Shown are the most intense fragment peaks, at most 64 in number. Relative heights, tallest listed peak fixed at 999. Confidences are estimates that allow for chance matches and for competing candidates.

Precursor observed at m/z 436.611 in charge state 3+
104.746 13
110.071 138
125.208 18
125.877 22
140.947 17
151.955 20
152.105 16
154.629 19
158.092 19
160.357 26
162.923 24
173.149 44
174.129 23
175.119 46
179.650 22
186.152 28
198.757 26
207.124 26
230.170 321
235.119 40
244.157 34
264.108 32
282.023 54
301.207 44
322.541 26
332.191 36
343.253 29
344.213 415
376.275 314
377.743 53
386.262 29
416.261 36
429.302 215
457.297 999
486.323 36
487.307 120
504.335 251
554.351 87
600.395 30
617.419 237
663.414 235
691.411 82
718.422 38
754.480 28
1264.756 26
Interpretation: [TMT6plex]-NLPHLQK[TMT6plex]
Match probability: 0.99
Intensity explained: 83%; Order not fixed by the main ion series: none
Interpreted peaks:
m/z 376.275: y1+
m/z 504.335: y2+
m/z 617.419: y3+
m/z 754.480: y4+
m/z 377.743: y4++
m/z 344.213: b1+
m/z 457.297: b2+
m/z 554.351: b3+
m/z 691.411: b4+
m/z 486.323: y2-H2O+
m/z 487.307: y2-NH3+
m/z 244.157: y2-NH3++
m/z 600.395: y3-NH3+
m/z 429.302: a2+
m/z 663.414: a4+
m/z 207.124: internal PH-CO
m/z 235.119: internal PH
m/z 110.071: immonium H
m/z 230.170: cleaved tag

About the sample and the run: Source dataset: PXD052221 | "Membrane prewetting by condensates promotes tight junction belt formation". Material from Canis lupus familiaris was analysed. Sample conditions: strain: MDCK-II. Proteins were proteolysed with trypsin. Spectrometer: Orbitrap Fusion Lumos.